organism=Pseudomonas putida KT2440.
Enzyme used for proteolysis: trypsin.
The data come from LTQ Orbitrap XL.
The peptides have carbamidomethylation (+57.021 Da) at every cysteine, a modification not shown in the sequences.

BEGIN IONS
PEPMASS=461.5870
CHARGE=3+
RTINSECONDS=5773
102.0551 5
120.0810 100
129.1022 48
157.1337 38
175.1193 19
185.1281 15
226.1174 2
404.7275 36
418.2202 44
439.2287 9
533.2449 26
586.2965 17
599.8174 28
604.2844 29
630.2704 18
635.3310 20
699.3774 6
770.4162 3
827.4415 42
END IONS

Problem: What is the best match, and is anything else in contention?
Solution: LAAGDKGAIFYTR 0.99

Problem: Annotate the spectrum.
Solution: Imm-F 120.0810, y7 827.4415, a2 157.1337, y11++ 599.8174, y12++ 635.3310, y1 175.1193, y4 586.2965, b2 185.1281, y3 439.2287, y5 699.3774, y6 770.4162